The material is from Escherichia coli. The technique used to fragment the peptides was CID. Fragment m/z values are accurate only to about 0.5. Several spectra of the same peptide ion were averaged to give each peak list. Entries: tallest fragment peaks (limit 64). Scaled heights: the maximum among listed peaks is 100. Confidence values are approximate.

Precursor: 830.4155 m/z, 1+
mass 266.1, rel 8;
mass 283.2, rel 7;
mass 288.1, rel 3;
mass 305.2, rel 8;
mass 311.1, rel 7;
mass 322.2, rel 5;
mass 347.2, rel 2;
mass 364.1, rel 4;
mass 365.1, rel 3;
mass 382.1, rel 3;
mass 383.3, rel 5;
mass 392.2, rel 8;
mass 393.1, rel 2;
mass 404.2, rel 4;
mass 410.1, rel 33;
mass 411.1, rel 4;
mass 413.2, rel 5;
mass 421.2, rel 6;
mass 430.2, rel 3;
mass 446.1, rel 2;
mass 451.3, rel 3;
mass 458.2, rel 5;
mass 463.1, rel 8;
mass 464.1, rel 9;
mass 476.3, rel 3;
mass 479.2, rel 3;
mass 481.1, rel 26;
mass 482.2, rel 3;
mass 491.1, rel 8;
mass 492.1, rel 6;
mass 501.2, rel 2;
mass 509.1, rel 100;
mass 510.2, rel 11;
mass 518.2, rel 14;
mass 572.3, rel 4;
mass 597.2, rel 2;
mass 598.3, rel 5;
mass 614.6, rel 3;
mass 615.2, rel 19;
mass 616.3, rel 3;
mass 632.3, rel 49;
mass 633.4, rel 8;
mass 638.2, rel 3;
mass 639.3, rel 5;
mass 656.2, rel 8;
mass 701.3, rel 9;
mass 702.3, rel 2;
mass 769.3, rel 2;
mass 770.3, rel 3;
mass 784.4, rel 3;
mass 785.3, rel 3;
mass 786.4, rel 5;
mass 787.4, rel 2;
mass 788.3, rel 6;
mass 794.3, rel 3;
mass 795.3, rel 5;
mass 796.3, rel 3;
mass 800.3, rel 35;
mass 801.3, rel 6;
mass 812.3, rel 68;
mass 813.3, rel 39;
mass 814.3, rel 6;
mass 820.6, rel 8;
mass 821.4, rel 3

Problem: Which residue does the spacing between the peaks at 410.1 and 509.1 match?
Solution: The gap comes to 99.0. The residue that fits is valine (V), residue mass 99.1.

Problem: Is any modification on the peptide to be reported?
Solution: Yes, the following: cyclisation to pyroglutamate on Q1.

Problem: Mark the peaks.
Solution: 632.3 (y5) | 410.1 (b4) | 509.1 (b5) | 518.2 (y4-17) | 615.2 (y5-17) | 701.3 (y6-18) | 481.1 (a5) | 812.3 (parent-18) | 411.1 (b4 iso1) | 510.2 (b5 iso1) | 616.3 (y5-17 iso1) | 633.4 (y5 iso1) | 702.3 (y6-18 iso1)

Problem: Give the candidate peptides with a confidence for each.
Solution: Q(pyro)SPNVFR
How sure: near certain
Other candidates: none close

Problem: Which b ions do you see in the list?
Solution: b4 and b5.